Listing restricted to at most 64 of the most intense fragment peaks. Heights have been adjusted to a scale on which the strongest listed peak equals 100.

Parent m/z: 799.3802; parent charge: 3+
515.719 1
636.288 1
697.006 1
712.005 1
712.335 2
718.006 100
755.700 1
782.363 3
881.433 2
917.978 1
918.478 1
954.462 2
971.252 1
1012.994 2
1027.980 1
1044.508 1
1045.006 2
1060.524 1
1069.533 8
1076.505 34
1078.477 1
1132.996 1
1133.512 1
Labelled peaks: 782.363 (y6); 881.433 (y7 +V); 954.462 (y16++); 1027.980 (y17++ +M(+15.99)); 1076.505 (y18++ +P); 718.006 (y18+++); 755.700 (y19+++ +L); 636.288 (b5); 1044.508 (y18-CH4SO++); 1045.006 (y18-CH4SO++ iso1)
Peptide call: MLPM(+15.99)FSEELVNHAVSYLEDR (prob. 0.90)
Calculated mass: 2395.1188 Da
Bonds covered: 7 of 19
Source protein: Type II NADH:quinone oxidoreductase (SAV0941, Q99VE0)
Residues: 206-225
Taxon: Staphylococcus aureus
Precursor neutral mass: 2395.119 Da
Order not shown by the fragments: S6-A13, S15-R20

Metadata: Sample from Staphylococcus aureus. Sample details: strain: USA300 JE2; material: cells; medium: tryptic soy agar with 100 mM MgCl2; time: 24 h growth; extract: streptavidin enrichment of probe-labelled proteins. The protein sample was treated with trypsin for digestion. Fragmentation by CID; spectra measured on LTQ Orbitrap.